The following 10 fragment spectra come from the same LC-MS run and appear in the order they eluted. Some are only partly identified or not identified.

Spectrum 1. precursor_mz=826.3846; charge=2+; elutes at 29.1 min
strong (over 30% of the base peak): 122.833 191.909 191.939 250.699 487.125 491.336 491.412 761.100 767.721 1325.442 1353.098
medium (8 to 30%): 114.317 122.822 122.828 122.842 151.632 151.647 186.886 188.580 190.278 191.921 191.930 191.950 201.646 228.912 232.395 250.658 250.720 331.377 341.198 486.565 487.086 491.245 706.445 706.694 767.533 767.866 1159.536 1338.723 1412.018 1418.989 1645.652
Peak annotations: no ion series assigned
Proposed sequence: none found

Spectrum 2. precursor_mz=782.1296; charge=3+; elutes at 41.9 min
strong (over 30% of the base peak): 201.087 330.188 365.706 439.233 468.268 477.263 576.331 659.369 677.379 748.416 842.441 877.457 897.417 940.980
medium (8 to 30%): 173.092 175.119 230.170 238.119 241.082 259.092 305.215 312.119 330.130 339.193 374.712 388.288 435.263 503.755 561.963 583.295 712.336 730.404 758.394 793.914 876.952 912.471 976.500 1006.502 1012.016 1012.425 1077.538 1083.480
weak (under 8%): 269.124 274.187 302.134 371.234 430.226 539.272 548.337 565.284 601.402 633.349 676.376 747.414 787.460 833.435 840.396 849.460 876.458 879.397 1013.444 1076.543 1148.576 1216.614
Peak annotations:
748.416,b4
877.457,b5
1006.502,b6
1077.538,b7
305.215,tag ion
730.404,b4-H2O
1216.614,b8-NH3
849.460,a5
Proposed sequence: (+304.21)-SNLEEEARDLK(+304.21)K(+304.21)
Confidence: likely

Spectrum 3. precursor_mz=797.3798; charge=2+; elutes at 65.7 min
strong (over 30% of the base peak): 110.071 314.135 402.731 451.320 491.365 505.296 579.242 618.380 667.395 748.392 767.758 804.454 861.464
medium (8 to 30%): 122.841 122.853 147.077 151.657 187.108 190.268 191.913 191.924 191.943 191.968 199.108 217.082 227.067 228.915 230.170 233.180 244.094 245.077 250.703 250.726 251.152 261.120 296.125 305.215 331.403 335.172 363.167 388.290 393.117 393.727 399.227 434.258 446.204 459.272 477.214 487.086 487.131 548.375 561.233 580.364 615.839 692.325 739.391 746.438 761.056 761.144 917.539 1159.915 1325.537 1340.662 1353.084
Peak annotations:
861.464,b5
505.296,b2
618.380,b3
434.258,b1
244.094,y2-NH3
746.438,b4
261.120,y2
147.077,y1
305.215,tag ion
Proposed sequence: (+304.21)-EALQDVEDENQ
Confidence: probable
Modifications: a TMTpro tag on the N-terminus
Calculated mass: 1592.7491 Da
Source protein: 14-3-3 protein epsilon (Ywhae, P62259)
Location: 245-255

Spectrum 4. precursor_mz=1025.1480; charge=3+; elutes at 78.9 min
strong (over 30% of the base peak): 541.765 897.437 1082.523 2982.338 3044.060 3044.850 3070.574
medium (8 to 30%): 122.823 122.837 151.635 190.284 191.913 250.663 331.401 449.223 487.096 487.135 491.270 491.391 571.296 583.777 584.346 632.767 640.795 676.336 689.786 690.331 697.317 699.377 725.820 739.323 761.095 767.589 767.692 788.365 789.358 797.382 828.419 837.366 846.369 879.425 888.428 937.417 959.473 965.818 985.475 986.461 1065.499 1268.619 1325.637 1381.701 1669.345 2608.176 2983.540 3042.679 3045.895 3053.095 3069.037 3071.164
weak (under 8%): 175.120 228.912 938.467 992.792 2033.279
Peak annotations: no ion series assigned
Proposed sequence: unknown

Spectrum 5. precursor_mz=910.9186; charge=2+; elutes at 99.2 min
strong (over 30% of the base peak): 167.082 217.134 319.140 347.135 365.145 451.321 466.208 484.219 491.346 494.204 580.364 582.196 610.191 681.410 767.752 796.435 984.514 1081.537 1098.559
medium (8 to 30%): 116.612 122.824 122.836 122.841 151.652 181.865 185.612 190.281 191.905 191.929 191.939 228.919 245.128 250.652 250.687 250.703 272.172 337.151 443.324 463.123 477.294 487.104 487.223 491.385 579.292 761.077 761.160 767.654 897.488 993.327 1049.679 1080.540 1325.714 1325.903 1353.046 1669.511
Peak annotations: no ion series assigned
Proposed sequence: no peptide assigned

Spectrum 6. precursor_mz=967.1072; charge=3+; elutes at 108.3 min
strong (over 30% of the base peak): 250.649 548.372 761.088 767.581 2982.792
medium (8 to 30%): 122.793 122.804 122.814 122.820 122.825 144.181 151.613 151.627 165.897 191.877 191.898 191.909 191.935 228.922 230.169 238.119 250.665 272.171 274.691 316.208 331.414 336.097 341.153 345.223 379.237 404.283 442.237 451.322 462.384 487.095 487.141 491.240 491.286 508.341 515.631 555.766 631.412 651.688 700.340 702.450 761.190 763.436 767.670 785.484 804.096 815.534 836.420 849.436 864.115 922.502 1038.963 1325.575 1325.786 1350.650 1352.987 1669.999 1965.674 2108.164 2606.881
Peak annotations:
548.372,y2
336.097,int. PGT(+79.97)
702.450,b4
451.322,y1
316.208,y3-H3PO4^2+
785.484,y5-H3PO4
815.534,b5
442.237,y5^2+
631.412,y3-H3PO4
404.283,b1
274.691,y2^2+
Proposed sequence: (+304.21)-VAQVLS(+79.97)C(+57.02)EGEDEDEAPGT(+79.97)PK(+304.21)
Confidence: probable
Modifications: a TMTpro tag on the N-terminus, phosphorylation on S6, carbamidomethylation on C7, phosphorylation on T18 and a TMTpro tag on K20
Calculated mass: 2898.2892 Da
Source protein: DNA ligase 1 (Lig1, P37913)
Location: 60-79

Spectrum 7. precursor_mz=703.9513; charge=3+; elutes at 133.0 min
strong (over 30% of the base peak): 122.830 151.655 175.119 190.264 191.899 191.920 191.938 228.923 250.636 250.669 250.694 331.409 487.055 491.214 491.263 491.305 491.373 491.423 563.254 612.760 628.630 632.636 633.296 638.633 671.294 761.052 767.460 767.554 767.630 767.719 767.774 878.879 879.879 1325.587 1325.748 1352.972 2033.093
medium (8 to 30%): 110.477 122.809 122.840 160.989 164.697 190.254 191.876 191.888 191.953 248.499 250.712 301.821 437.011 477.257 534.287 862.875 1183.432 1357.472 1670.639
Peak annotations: no ion series assigned
Proposed sequence: unknown

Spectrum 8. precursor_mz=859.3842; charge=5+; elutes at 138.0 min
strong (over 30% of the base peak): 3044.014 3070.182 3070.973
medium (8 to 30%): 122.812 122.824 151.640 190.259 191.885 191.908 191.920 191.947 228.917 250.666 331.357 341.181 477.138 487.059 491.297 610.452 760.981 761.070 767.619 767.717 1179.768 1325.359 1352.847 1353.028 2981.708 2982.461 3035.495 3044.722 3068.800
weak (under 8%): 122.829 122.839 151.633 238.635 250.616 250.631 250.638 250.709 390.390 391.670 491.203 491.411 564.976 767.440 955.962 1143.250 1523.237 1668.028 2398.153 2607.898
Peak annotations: no ion series assigned
Proposed sequence: no reliable match

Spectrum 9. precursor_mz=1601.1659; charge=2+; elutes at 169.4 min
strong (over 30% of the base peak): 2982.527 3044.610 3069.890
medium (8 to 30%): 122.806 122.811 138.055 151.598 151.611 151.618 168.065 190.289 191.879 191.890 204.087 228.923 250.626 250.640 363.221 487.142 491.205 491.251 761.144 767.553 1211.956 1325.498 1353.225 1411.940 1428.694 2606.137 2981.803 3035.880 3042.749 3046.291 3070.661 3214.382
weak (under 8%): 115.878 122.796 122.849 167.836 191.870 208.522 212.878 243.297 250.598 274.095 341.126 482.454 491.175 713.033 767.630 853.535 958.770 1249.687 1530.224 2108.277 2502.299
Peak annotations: no ion series assigned
Proposed sequence: no peptide assigned

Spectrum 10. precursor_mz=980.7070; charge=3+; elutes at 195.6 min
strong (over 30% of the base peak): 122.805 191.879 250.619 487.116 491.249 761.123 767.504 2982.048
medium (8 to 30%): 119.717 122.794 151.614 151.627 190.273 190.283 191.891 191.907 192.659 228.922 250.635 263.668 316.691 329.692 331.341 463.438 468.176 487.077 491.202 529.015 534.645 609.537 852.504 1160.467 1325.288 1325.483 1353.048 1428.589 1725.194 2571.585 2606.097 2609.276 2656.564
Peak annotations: no ion series assigned
Proposed sequence: no peptide assigned

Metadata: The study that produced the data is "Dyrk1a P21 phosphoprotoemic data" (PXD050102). The sample was obtained from Mus musculus. The study characterises knock-in mice carrying a human autism-linked Dyrk1a frameshift mutation (I48K) and tests whether early chronic lithium treatment rescues their phenotypes. Whole-brain phospho-proteomes were compared between wild-type and mutant mice, vehicle- or lithium-treated, at postnatal day 21. Only two fraction runs are deposited, so each run likely holds several conditions. Sample conditions: material: whole brain; time: postnatal day 21; extract: phosphopeptide immunoaffinity enrichment. The digestion used trypsin. The spectra come from Orbitrap Fusion, and fragmentation was by HCD.